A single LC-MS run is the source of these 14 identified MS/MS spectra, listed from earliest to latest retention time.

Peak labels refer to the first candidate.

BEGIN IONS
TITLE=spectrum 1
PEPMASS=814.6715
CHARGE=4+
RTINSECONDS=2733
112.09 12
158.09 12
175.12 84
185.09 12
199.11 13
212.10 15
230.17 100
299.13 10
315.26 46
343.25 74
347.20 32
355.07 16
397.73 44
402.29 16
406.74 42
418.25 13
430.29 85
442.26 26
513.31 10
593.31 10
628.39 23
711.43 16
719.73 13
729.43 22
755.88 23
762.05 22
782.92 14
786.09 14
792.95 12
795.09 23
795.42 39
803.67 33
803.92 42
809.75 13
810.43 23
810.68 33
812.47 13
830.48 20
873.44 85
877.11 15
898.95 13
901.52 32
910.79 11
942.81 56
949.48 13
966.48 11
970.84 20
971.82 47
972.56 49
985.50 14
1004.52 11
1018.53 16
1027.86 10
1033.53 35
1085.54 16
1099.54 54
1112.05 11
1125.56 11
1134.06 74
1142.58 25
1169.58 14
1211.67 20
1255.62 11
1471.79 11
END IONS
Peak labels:
m/z 112.09: imm(R-NH3)
m/z 158.09: y1-NH3
m/z 175.12: y1
m/z 185.09: SP internal
m/z 199.11: PT internal
m/z 212.10: PN internal
m/z 230.17: cleaved tag
m/z 299.13: PNS internal
m/z 315.26: a1
m/z 343.25: b1
m/z 347.20: y3
m/z 402.29: a2
m/z 430.29: b2
m/z 628.39: b4
m/z 711.43: b5-H2O
m/z 719.73: b19 3+
m/z 729.43: b5
m/z 755.88: y14 2+
m/z 762.05: y21 3+
m/z 795.09: b21 3+
m/z 795.42: b21 3+ 13C
m/z 810.43: precursor-NH3 4+
m/z 810.68: precursor-NH3 4+ 13C
m/z 812.47: b6-H2O
m/z 830.48: b6
m/z 873.44: y8
m/z 898.95: y16-NH3 2+
m/z 901.52: b7
m/z 942.81: y27 3+
m/z 949.48: y17-NH3 2+
m/z 971.82: y28 3+
m/z 972.56: b8
m/z 1027.86: b28 3+
m/z 1085.54: y20-NH3 2+
m/z 1099.54: y10
m/z 1134.06: y21-NH3 2+
m/z 1142.58: y21 2+
m/z 1169.58: y22-NH3 2+
Candidate sequences: {"[TMT6plex]-LSPTTTAAPNSATFRPTGRPEPATQETAR": "fairly high, 90%"}
Modifications: a TMT 6/10/11-plex tag on the N-terminus; Elemental formula: C136[13C]4H228N41[15N]O47; Cleavages seen: 12 of 28; Order taken from the database: P3-T4, P9-R15, P16-R19, P20-E21, P22-E26, T27-A28

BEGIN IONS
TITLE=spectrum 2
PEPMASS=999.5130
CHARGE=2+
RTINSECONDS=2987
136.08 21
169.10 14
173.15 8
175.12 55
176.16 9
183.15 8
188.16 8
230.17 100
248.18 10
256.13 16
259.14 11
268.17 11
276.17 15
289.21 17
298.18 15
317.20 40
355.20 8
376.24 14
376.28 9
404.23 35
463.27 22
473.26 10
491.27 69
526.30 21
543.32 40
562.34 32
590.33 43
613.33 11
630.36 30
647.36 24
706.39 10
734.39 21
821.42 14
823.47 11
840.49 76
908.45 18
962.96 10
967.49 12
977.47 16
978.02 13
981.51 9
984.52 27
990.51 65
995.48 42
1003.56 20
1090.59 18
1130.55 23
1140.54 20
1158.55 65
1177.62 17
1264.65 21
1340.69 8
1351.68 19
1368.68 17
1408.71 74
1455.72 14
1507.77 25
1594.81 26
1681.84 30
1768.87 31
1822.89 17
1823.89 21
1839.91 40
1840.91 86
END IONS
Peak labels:
m/z 136.08: imm(Y)
m/z 169.10: PA internal
m/z 175.12: y1
m/z 230.17: cleaved tag
m/z 256.13: SPA internal
m/z 259.14: y2-NH3
m/z 268.17: PAV internal
m/z 276.17: y2
m/z 289.21: a1
m/z 298.18: PIS internal
m/z 317.20: b1
m/z 355.20: SPAV internal
m/z 376.24: a2
m/z 404.23: b2
m/z 463.27: a3
m/z 473.26: b3-H2O
m/z 491.27: b3
m/z 526.30: y5-NH3
m/z 543.32: y5
m/z 562.34: a4
m/z 590.33: b4
m/z 613.33: y6-NH3
m/z 630.36: y6
m/z 647.36: b5
m/z 706.39: a6
m/z 734.39: b6
m/z 821.42: b7
m/z 823.47: y8-NH3
m/z 840.49: y8
m/z 908.45: b8
m/z 967.49: a9
m/z 977.47: b9-H2O
m/z 990.51: precursor-H2O 2+
m/z 995.48: b9
m/z 1003.56: y9
m/z 1090.59: y10
m/z 1130.55: a10
m/z 1140.54: b10-H2O
m/z 1158.55: b10
m/z 1177.62: y11
m/z 1264.65: y12
m/z 1340.69: a12
m/z 1351.68: y13
m/z 1368.68: b12
m/z 1408.71: y14
m/z 1455.72: b13
m/z 1507.77: y15
m/z 1594.81: y16
m/z 1681.84: y17
Candidate sequences: {"[TMT6plex]-SSSVGSSSSYPISPAVTR": "high, 99%"}
Modifications: a TMT 6/10/11-plex tag on the N-terminus; Elemental formula: C82[13C]4H141N22[15N]O31; Cleavages seen: 14 of 17; Order taken from the database: P11-I12, P14-V16

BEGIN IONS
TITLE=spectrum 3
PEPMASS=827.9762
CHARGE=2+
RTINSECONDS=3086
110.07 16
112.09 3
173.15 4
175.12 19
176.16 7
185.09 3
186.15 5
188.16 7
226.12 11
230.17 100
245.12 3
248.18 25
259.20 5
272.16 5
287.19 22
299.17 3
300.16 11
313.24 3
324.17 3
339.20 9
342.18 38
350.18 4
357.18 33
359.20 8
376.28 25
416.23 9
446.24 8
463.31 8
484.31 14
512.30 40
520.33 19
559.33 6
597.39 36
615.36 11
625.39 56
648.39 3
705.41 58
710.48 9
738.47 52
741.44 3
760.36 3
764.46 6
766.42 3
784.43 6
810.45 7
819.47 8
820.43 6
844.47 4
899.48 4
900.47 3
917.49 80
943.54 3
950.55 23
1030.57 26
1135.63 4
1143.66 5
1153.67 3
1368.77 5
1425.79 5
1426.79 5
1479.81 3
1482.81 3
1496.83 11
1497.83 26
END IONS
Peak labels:
m/z 226.12: PQ internal
m/z 230.17: cleaved tag
m/z 259.20: a1
m/z 287.19: b1
m/z 339.20: PQI internal
m/z 376.28: y1
m/z 463.31: y2
m/z 484.31: a3
m/z 512.30: b3
m/z 520.33: y3
m/z 597.39: a4
m/z 625.39: b4
m/z 648.39: y4
m/z 705.41: y5
m/z 710.48: a5
m/z 738.47: b5
m/z 819.47: precursor-NH3 2+
m/z 820.43: y6
m/z 899.48: y7-H2O
m/z 900.47: y7-NH3
m/z 917.49: y7
m/z 950.55: b7
m/z 1030.57: y8
m/z 1135.63: b9
m/z 1143.66: y9
m/z 1368.77: y11
Candidate sequences: {"[TMT6plex]-GPQILPDGQGSK[TMT6plex]": "high, 99%"}
Modifications: a TMT 6/10/11-plex tag on the N-terminus and a TMT 6/10/11-plex tag on K12; Elemental formula: C67[13C]8H125N17[15N]2O22; Cleavages seen: 10 of 11; Order taken from the database: P2-Q3

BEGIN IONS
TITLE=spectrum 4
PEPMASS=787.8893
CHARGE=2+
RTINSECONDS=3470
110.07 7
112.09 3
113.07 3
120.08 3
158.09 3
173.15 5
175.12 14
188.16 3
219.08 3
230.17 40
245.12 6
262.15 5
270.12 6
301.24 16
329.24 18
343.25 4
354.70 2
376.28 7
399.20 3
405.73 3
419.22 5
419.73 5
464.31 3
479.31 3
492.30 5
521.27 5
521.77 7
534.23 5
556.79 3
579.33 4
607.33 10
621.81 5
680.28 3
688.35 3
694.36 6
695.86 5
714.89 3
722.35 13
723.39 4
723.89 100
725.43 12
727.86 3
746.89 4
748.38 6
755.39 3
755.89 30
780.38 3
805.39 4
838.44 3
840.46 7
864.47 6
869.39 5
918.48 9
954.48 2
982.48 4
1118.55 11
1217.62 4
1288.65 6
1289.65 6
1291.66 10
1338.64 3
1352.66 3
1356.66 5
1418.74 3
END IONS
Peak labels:
m/z 112.09: imm(R-NH3)
m/z 158.09: y1-NH3
m/z 175.12: y1
m/z 230.17: cleaved tag
m/z 245.12: y2-NH3
m/z 262.15: y2
m/z 301.24: a1
m/z 329.24: b1
m/z 464.31: a2
m/z 492.30: b2
m/z 579.33: a3
m/z 607.33: b3
m/z 694.36: a4
m/z 722.35: b4
m/z 755.89: precursor-CH4SO 2+
m/z 805.39: b5-CH4SO
m/z 869.39: b5
m/z 918.48: b6-CH4SO
m/z 954.48: a6
m/z 982.48: b6
Candidate sequences: {"[TMT6plex]-VYDDM[Oxidation]ILAM[Oxidation]SR": "high, 99%"}
Modifications: a TMT 6/10/11-plex tag on the N-terminus, oxidation on M5 and oxidation on M9; Elemental formula: C64[13C]4H112N15[15N]O22S2; Cleavages seen: 8 of 10; Order taken from the database: L7-M9

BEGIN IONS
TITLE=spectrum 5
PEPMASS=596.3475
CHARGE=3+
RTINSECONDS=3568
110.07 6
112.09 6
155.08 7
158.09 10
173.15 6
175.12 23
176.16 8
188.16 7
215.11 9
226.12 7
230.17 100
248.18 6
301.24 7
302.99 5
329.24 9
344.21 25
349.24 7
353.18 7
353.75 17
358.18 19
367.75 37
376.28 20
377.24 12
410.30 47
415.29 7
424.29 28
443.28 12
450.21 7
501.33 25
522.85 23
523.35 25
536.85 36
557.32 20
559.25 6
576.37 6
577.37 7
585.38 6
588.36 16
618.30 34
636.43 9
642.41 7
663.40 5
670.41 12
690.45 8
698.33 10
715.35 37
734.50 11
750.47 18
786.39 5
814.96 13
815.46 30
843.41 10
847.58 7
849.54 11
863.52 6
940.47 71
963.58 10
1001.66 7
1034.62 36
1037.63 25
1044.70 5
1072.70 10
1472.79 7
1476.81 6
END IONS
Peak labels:
m/z 112.09: imm(R-NH3)
m/z 155.08: PG internal
m/z 158.09: y1-NH3
m/z 175.12: y1
m/z 215.11: y2-NH3
m/z 226.12: PGA internal
m/z 230.17: cleaved tag
m/z 349.24: a1
m/z 353.18: PPAS internal
m/z 358.18: y7 2+
m/z 367.75: b2 2+
m/z 377.24: b1
m/z 415.29: b3-H2O 2+
m/z 424.29: b3 2+
m/z 450.21: y4
m/z 501.33: b5 2+
m/z 536.85: b6 2+
m/z 576.37: b7-H2O 2+
m/z 585.38: b7 2+
m/z 618.30: y6
m/z 698.33: y7-NH3
m/z 715.35: y7
m/z 734.50: b2
m/z 786.39: y8
m/z 843.41: y9
m/z 847.58: b3
m/z 940.47: y10
m/z 1001.66: b5
m/z 1044.70: a6
m/z 1072.70: b6
Candidate sequences: {"[TMT6plex]-FK[TMT6plex]IPGAPPASMGR": "high, 99%"}
Modifications: a TMT 6/10/11-plex tag on the N-terminus and a TMT 6/10/11-plex tag on K2; Elemental formula: C76[13C]8H137N19[15N]2O19S; Cleavages seen: 9 of 12; Order taken from the database: P8-A9, S10-G12

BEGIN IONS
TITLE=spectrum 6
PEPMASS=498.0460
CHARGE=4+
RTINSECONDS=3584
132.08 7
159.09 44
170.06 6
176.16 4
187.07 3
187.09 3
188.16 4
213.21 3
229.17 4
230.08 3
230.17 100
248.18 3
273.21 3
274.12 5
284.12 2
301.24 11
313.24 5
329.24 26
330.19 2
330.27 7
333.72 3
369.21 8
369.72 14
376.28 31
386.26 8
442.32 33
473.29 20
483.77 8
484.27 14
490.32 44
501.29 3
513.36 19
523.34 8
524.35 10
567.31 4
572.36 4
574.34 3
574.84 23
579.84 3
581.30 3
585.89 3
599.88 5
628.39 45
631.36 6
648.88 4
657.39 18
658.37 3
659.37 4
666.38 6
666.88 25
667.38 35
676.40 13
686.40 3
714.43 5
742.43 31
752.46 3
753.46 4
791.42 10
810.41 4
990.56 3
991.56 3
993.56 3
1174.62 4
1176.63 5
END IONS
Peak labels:
m/z 159.09: imm(W)
m/z 187.07: AD internal
m/z 230.08: DN internal
m/z 230.17: cleaved tag
m/z 301.24: a1
m/z 329.24: b1
m/z 330.19: y3-NH3 2+
m/z 376.28: y1
m/z 442.32: b2
m/z 473.29: y2-NH3
m/z 490.32: y2
m/z 513.36: b3
m/z 572.36: VK[TMT6plex]D internal
m/z 574.84: y5 2+
m/z 599.88: b7 2+
m/z 628.39: b4
m/z 648.88: b8-NH3 2+
m/z 657.39: b8 2+
m/z 659.37: y3-NH3
m/z 676.40: y3
m/z 686.40: DNVK[TMT6plex] internal
m/z 714.43: a5
m/z 742.43: b5
m/z 791.42: y4
Candidate sequences: {"[TMT6plex]-VIADNVK[TMT6plex]DWNK[TMT6plex]": "high, 99%"}
Modifications: a TMT 6/10/11-plex tag on the N-terminus, a TMT 6/10/11-plex tag on K7 and a TMT 6/10/11-plex tag on K11; Elemental formula: C82[13C]12H152N19[15N]3O24; Cleavages seen: 10 of 10; Order taken from the database: none

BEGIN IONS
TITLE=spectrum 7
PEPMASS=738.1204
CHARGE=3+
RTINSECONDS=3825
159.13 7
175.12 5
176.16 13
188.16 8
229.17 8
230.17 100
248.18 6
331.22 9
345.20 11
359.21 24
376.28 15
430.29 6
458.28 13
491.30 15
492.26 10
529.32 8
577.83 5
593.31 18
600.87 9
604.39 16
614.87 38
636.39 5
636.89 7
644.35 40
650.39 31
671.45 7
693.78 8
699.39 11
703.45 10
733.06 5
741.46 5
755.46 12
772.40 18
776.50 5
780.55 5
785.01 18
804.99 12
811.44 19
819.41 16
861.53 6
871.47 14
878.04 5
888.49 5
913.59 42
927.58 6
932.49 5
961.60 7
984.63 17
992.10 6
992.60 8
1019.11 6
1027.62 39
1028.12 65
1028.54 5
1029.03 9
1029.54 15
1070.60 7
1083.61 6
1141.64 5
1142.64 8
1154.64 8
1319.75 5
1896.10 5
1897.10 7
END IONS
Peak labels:
m/z 230.17: cleaved tag
m/z 331.22: a1
m/z 359.21: b1
m/z 430.29: a2
m/z 458.28: b2
m/z 491.30: y2
m/z 529.32: b3
m/z 604.39: y3
m/z 614.87: b7 2+
m/z 644.35: b4
m/z 650.39: b8 2+
m/z 671.45: y8 2+
m/z 703.45: y4
m/z 755.46: b10 2+
m/z 772.40: b5
m/z 776.50: y10-NH3 2+
m/z 780.55: PLVLK[TMT6plex] internal
m/z 785.01: y10 2+
m/z 804.99: b11 2+
m/z 861.53: b12 2+
m/z 871.47: b6
m/z 878.04: y12 2+
m/z 913.59: y6
m/z 927.58: y13 2+
m/z 984.63: y7
Candidate sequences: {"[TMT6plex]-EVADQVK[TMT6plex]APLVLK[TMT6plex]D": "high, 99%"}
Modifications: a TMT 6/10/11-plex tag on the N-terminus, a TMT 6/10/11-plex tag on K7 and a TMT 6/10/11-plex tag on K13; Elemental formula: C92[13C]12H177N20[15N]3O28; Cleavages seen: 11 of 13; Order taken from the database: P9-L10, K13-D14

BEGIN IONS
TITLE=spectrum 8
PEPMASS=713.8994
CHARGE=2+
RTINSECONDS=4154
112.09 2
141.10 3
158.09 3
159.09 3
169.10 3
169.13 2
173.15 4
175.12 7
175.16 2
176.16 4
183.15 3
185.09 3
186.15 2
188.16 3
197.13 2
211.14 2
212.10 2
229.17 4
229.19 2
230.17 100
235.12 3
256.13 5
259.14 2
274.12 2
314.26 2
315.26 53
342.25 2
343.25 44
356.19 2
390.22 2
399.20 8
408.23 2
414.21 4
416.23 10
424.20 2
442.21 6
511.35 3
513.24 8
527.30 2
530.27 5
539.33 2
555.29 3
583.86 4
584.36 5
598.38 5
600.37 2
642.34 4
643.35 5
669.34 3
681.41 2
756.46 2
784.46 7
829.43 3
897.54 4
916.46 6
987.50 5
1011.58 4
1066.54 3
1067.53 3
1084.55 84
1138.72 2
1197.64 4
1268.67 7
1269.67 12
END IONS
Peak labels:
m/z 112.09: imm(R-NH3)
m/z 141.10: PA-CO internal
m/z 158.09: y1-NH3
m/z 159.09: imm(W)
m/z 169.10: PA internal
m/z 175.12: y1
m/z 185.09: PS internal
m/z 212.10: NP internal
m/z 230.17: cleaved tag
m/z 256.13: PAS internal
m/z 274.12: SW internal
m/z 315.26: a1
m/z 343.25: b1
m/z 399.20: y4-NH3
m/z 414.21: WIN internal
m/z 416.23: y4
m/z 442.21: PASW internal
m/z 511.35: b3
m/z 513.24: y5-NH3
m/z 530.27: y5
m/z 555.29: PASWI internal
m/z 598.38: b4
m/z 643.35: y6
m/z 669.34: PASWIN internal
m/z 756.46: a5
m/z 784.46: b5
m/z 829.43: y7
m/z 897.54: b6
m/z 916.46: y8
m/z 987.50: y9
m/z 1011.58: b7
m/z 1066.54: y10-H2O
m/z 1067.53: y10-NH3
m/z 1084.55: y10
Candidate sequences: {"[TMT6plex]-IPASWINPSGR": "high, 99%"}
Modifications: a TMT 6/10/11-plex tag on the N-terminus; Elemental formula: C62[13C]4H104N17[15N]O17; Cleavages seen: 8 of 10; Order taken from the database: P8-G10

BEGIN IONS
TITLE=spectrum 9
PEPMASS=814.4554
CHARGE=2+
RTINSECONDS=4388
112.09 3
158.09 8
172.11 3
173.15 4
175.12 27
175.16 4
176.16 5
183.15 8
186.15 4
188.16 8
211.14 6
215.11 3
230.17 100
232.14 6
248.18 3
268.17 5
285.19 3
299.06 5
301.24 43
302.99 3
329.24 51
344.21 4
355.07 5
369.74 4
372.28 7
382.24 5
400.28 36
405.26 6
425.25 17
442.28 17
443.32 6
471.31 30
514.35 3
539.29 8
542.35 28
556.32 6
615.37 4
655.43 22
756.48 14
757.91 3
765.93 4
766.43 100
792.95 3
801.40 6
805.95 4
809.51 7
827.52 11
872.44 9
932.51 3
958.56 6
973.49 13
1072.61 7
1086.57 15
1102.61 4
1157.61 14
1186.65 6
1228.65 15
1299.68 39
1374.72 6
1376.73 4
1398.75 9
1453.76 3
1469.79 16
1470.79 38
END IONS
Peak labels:
m/z 112.09: imm(R-NH3)
m/z 158.09: y1-NH3
m/z 175.12: y1
m/z 183.15: PL-CO internal
m/z 211.14: PL internal
m/z 215.11: y2-NH3
m/z 230.17: cleaved tag
m/z 232.14: y2
m/z 268.17: PLG internal
m/z 301.24: a1
m/z 329.24: b1
m/z 372.28: a2
m/z 400.28: b2
m/z 425.25: y4-NH3
m/z 442.28: y4
m/z 443.32: a3
m/z 471.31: b3
m/z 514.35: a4
m/z 539.29: y5-NH3
m/z 542.35: b4
m/z 556.32: y5
m/z 655.43: b5
m/z 756.48: b6
m/z 801.40: y7
m/z 805.95: precursor-NH3 2+
m/z 809.51: b7-H2O
m/z 827.52: b7
m/z 872.44: y8
m/z 958.56: b8
m/z 973.49: y9
m/z 1072.61: b9
m/z 1086.57: y10
m/z 1157.61: y11
m/z 1186.65: b10
m/z 1228.65: y12
m/z 1299.68: y13
Candidate sequences: {"[TMT6plex]-VAAALTAMNNPLGR": "high, 99%"}
Modifications: a TMT 6/10/11-plex tag on the N-terminus; Elemental formula: C67[13C]4H123N20[15N]O20S; Cleavages seen: 12 of 13; Order taken from the database: P11-L12

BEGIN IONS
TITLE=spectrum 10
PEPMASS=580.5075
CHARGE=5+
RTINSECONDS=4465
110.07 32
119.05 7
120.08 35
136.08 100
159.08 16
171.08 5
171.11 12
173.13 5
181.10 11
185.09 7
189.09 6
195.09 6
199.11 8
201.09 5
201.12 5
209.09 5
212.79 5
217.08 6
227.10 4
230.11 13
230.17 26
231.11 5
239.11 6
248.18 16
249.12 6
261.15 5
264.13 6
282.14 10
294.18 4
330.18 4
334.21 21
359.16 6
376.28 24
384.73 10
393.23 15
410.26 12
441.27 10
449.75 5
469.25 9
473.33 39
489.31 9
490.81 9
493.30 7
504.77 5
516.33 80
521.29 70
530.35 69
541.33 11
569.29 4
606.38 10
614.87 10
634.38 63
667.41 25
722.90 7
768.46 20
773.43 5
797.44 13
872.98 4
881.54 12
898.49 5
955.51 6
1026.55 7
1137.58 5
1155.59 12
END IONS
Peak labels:
m/z 110.07: imm(H)
m/z 120.08: imm(F)
m/z 136.08: imm(Y)
m/z 159.08: TG internal
m/z 171.08: TS-H2O internal
m/z 171.11: PT-CO internal
m/z 173.13: TV-CO internal
m/z 181.10: PT-H2O internal
m/z 189.09: TS internal
m/z 195.09: HG internal
m/z 199.11: PT internal
m/z 201.09: AE internal
m/z 201.12: TV internal
m/z 209.09: EP-H2O internal
m/z 217.08: SE internal
m/z 227.10: EP internal
m/z 230.11: TGA internal
m/z 230.17: cleaved tag
m/z 231.11: FT-H2O internal
m/z 239.11: TH internal
m/z 249.12: FT internal
m/z 334.21: y4 2+
m/z 359.16: TGAE internal
m/z 376.28: y1
m/z 384.73: y5 2+
m/z 393.23: b1
m/z 441.27: y6 2+
m/z 473.33: y2
m/z 490.81: y7 2+
m/z 493.30: a2
m/z 521.29: b2
m/z 530.35: y3
m/z 541.33: y8 2+
m/z 606.38: a3
m/z 614.87: y9 2+
m/z 634.38: b3
m/z 667.41: y4
m/z 722.90: y11 2+
m/z 768.46: y5
m/z 773.43: y12 2+
m/z 797.44: b4
m/z 881.54: y6
m/z 898.49: b5
m/z 955.51: b6
m/z 1026.55: b7
m/z 1137.58: b8-H2O
m/z 1155.59: b8
Candidate sequences: {"[TMT6plex]-YQLYTGAEPTTSEFTVLTHGPK[TMT6plex]": "high, 99%"}
Modifications: a TMT 6/10/11-plex tag on the N-terminus and a TMT 6/10/11-plex tag on K22; Elemental formula: C127[13C]8H206N28[15N]2O40; Cleavages seen: 19 of 21; Order taken from the database: P9-T10, S12-E13

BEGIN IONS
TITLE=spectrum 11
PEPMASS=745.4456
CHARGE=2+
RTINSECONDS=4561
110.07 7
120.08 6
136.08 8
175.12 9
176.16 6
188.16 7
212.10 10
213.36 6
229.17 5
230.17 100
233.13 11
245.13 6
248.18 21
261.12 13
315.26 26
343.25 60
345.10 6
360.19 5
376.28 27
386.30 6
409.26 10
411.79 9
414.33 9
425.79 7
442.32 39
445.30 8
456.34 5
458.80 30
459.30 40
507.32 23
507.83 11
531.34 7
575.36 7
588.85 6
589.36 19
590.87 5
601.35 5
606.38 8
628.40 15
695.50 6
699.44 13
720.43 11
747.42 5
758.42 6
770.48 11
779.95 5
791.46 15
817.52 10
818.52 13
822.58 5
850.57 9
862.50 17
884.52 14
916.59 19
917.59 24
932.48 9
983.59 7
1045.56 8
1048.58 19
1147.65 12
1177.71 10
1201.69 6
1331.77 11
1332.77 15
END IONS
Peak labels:
m/z 230.17: cleaved tag
m/z 315.26: a1
m/z 343.25: b1
m/z 376.28: y1
m/z 414.33: a2
m/z 442.32: b2
m/z 507.32: y2
m/z 589.36: y3-NH3
m/z 606.38: y3
m/z 628.40: b3
m/z 699.44: b4
m/z 720.43: y4
m/z 770.48: b5
m/z 791.46: y5
m/z 862.50: y6
m/z 884.52: b6
m/z 983.59: b7
m/z 1048.58: y7
m/z 1147.65: y8
Candidate sequences: {"[TMT6plex]-LVWAANVMK[TMT6plex]": "high, 99%"}
Modifications: a TMT 6/10/11-plex tag on the N-terminus and a TMT 6/10/11-plex tag on K9; Elemental formula: C64[13C]8H118N14[15N]2O15S; Cleavages seen: 8 of 8; Order taken from the database: none

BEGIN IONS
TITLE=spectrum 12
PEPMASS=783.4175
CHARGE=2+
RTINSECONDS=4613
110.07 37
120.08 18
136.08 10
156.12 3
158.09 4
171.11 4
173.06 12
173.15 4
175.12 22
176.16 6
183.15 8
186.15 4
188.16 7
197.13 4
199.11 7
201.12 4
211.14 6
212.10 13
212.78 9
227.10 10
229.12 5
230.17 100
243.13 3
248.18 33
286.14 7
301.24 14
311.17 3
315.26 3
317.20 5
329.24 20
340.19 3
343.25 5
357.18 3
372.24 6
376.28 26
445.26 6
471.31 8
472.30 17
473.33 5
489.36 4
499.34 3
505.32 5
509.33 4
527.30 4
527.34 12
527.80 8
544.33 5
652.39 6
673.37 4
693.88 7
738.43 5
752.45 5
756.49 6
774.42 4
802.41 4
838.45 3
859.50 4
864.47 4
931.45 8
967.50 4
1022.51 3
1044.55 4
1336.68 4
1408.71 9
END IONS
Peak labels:
m/z 120.08: imm(F)
m/z 158.09: y1-NH3
m/z 175.12: y1
m/z 230.17: cleaved tag
m/z 317.20: b1
m/z 445.26: b2
m/z 527.30: b3-NH3
m/z 544.33: b3
m/z 673.37: b4
m/z 774.42: precursor-H2O 2+
m/z 802.41: b5
m/z 931.45: b6
m/z 1022.51: y8
m/z 1044.55: b7
Candidate sequences: {"[TMT6plex]-SQVEEELFSLR": "high, 99%"}
Modifications: a TMT 6/10/11-plex tag on the N-terminus; Elemental formula: C66[13C]4H113N16[15N]O23; Cleavages seen: 8 of 10; Order taken from the database: F8-L10

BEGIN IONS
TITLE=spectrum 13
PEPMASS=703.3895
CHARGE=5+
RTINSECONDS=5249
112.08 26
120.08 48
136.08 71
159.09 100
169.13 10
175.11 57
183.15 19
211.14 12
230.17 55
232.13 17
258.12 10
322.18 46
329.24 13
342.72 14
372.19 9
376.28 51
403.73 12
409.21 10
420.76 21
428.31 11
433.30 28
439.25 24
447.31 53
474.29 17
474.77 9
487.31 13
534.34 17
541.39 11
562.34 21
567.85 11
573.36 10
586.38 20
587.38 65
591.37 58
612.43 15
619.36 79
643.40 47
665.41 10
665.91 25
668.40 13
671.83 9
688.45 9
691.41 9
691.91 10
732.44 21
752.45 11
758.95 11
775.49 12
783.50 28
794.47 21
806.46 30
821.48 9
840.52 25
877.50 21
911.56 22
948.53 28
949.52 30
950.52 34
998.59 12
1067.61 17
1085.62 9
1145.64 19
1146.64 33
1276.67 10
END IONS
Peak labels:
m/z 120.08: imm(F)
m/z 136.08: imm(Y)
m/z 230.17: cleaved tag
m/z 376.28: y1
m/z 447.31: y2
m/z 487.31: b3
m/z 562.34: y3
m/z 586.38: b4
m/z 619.36: y4
m/z 643.40: b5
m/z 668.40: FYK[TMT6plex] internal
m/z 732.44: y5
m/z 806.46: b6
m/z 877.50: b7
m/z 948.53: b8
m/z 1276.67: b11
Candidate sequences: {"[TMT6plex]-SLGVGYAAVDNPIFYK[TMT6plex]PNTAMLLGDAK[TMT6plex]": "fairly high, 90%"}
Modifications: a TMT 6/10/11-plex tag on the N-terminus, a TMT 6/10/11-plex tag on K16 and a TMT 6/10/11-plex tag on K27; Elemental formula: C153[13C]12H261N34[15N]3O44S; Cleavages seen: 12 of 26; Order taken from the database: S1-G3, V9-N11, P12-L22

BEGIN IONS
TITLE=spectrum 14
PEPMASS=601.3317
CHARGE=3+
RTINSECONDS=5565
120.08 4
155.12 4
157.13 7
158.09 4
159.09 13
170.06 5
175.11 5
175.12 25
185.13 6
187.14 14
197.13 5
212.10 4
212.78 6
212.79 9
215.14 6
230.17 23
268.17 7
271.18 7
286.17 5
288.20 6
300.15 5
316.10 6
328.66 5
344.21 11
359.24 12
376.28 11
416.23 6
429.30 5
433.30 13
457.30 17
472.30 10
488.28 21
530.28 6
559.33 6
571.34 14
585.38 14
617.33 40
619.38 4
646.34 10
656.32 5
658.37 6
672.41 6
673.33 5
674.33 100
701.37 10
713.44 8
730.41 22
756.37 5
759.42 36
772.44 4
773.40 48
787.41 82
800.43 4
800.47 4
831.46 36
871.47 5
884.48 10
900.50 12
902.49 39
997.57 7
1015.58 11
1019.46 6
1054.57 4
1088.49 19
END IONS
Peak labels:
m/z 157.13: LA-CO internal
m/z 158.09: y1-NH3
m/z 175.12: y1
m/z 185.13: LA internal
m/z 187.14: TI-CO internal
m/z 197.13: TI-H2O internal
m/z 215.14: TI internal
m/z 230.17: cleaved tag
m/z 268.17: LAT-H2O internal
m/z 271.18: y2-NH3
m/z 286.17: LAT internal
m/z 288.20: y2
m/z 359.24: y3
m/z 416.23: b2
m/z 488.28: y4
m/z 530.28: b4
m/z 646.34: a6
m/z 656.32: b6-H2O
m/z 674.33: b6
m/z 730.41: y6
m/z 759.42: a7
m/z 787.41: b7
m/z 831.46: y7
m/z 884.48: y8-H2O
m/z 900.50: b8
m/z 902.49: y8
m/z 997.57: y9-H2O
m/z 1015.58: y9
m/z 1054.57: b10-H2O
Candidate sequences: {"[TMT6plex]-GEGGSGLLATIEEAIR": "high, 99%"}
Modifications: a TMT 6/10/11-plex tag on the N-terminus; Elemental formula: C74[13C]4H133N20[15N]O27; Cleavages seen: 11 of 15; Order taken from the database: G1-E2, S5-G6, I11-E12

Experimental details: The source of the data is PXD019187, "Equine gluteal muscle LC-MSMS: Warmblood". The sample was prepared from Equus caballus. The study asks which molecular changes drive myofibrillar myopathy (MFM) in Warmblood horses. Gluteus medius biopsies from 5 MFM and 4 control Warmblood horses were profiled by TMT10 quantitative proteomics alongside a separate mRNA-seq dataset. Conditions of this sample: strain: Warmblood; material: gluteus medius muscle; mixed groups: myofibrillar myopathy and control horses in one TMT10 set; extract: RIPA buffer protein extract, tryptic peptides. Peptides were generated by digestion with trypsin. What were the spectra measured on? Q Exactive HF.